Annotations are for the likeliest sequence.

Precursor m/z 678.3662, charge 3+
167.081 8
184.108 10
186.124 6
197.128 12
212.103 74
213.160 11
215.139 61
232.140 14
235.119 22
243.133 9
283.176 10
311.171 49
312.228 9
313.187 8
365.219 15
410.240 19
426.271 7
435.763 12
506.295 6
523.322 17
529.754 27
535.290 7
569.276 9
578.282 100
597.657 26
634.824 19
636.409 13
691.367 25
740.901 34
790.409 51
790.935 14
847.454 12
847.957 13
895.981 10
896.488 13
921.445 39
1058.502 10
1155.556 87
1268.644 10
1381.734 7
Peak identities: [(232.14, "y(2)"), (790.41, "y(8)"), (921.45, "y(9)"), (1058.50, "y(10)"), (529.75, "y(10)++"), (1155.56, "y(11)"), (578.28, "y(11)++"), (1268.64, "y(12)"), (634.82, "y(12)++"), (1381.73, "y(13)"), (691.37, "y(13)++"), (740.90, "y(14)++"), (847.45, "y(16)++"), (895.98, "y(17)++"), (597.66, "y(17)+++"), (243.13, "b(2)"), (569.28, "y(11)-H2O++"), (535.29, "b(5)-H2O"), (215.14, "a(2)"), (184.11, "internal PN-CO"), (212.10, "internal PN"), (213.16, "internal VL"), (235.12, "internal PH"), (311.17, "internal PNV"), (312.23, "internal VVL"), (313.19, "internal NVV"), (410.24, "internal PNVV"), (426.27, "internal NVVL"), (523.32, "internal PNVVL"), (636.41, "internal PNVVLL"), (847.96, "y(16)++ M+1"), (896.49, "y(17)++ M+1")]
Possible peptides:
1. ELPNVVLLPHMGSATIEGR (99%)
Modifications: none; Chemical formula: C89H149N25O27S; Precursor mass error: -0.4 ppm; Backbone bonds with an ion: 10 of 18; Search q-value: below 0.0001; Protein: Glyoxylate reductase (Pden_1941, A1B3E0); Location: 289-307; Species: Paracoccus denitrificans; Observed mass: 2032.077 Da; Stretches of unproven order: E1-L2, N4-V5, G12-E17, G18-R19

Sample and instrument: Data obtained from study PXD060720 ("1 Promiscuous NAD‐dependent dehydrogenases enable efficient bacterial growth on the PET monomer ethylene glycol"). The sample is from Paracoccus denitrificans SD1. Conditions of this sample: material: cells. Proteolytic enzyme: trypsin. Instrument and fragmentation method: Orbitrap Exploris 480, HCD.